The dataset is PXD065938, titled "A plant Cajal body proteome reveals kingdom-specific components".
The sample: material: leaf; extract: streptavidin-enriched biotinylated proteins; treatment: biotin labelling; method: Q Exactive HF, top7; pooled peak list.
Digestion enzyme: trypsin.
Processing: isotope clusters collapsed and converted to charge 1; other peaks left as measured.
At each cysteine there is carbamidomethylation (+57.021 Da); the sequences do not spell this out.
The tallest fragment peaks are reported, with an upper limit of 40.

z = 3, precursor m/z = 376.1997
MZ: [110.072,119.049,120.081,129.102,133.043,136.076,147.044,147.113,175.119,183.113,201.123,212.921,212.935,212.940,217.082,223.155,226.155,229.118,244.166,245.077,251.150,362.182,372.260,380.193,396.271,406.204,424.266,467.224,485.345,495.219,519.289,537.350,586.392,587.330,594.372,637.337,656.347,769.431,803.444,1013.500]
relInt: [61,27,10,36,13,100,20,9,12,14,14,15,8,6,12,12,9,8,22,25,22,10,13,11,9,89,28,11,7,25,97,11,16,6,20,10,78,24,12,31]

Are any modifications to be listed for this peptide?
No, nothing to report.

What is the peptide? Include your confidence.
LDELHISGSR, secure

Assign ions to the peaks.
110.072 [Imm-H], 175.119 [y1], 201.123 [a2], 217.082 [internal DE-CO], 223.155 [internal LH-CO], 229.118 [b2], 245.077 [internal DE], 251.150 [internal LH], 362.182 [internal ELH-H2O], 380.193 [internal ELH], 406.204 [y4], 495.219 [internal DELH], 519.289 [y5], 656.347 [y6], 769.431 [y7], 1013.500 [y9]

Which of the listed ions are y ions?
y1, y4, y5, y6, y7 and y9.

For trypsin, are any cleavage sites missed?
None.

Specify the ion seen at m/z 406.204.
The m/z 406.204 peak is y4, meaning the last 4 residues (SGSR), charge 1+.